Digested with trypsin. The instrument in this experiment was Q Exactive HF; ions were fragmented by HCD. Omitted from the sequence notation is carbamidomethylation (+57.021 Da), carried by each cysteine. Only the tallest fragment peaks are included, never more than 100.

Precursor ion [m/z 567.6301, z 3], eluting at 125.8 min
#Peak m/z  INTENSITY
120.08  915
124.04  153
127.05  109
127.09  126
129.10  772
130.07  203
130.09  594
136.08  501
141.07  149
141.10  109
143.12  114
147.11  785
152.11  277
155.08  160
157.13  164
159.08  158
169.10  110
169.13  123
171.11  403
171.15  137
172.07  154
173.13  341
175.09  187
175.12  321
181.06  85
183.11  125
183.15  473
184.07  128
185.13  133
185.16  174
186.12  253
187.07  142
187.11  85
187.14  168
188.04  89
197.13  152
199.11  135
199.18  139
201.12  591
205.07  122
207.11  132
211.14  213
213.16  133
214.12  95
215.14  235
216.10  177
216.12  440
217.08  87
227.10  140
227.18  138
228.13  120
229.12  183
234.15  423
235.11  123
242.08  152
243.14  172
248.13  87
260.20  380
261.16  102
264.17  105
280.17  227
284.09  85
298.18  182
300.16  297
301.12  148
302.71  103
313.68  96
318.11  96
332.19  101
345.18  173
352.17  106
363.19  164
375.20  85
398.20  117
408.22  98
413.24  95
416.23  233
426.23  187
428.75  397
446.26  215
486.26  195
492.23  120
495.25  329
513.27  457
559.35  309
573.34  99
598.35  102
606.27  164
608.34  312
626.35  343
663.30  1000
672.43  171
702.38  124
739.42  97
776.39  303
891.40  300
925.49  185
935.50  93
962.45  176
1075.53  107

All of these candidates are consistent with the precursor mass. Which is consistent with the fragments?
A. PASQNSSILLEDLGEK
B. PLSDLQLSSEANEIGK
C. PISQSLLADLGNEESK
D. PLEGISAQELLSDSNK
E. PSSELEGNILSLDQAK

PISQSLLADLGNEESK, listed as C.

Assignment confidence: 0.99
Peaks accounted for:
y1	147.11
y2	234.15
y3	363.19
y4	492.23
y5	606.27
y6	663.30
y7	776.39
y8	891.40
y9	962.45
y10	1075.53
b2	211.14
b3	298.18
b4	426.23
b5	513.27
b6	626.35
b7	739.42
b9	925.49
y1-H2O	129.10
y1-NH3	130.09
y3-H2O	345.18
b3-H2O	280.17
b4-H2O	408.22
b5-H2O	495.25
b6-H2O	608.34
a2	183.15
internal LAD	300.16
internal GNE	301.12
internal LLAD	413.24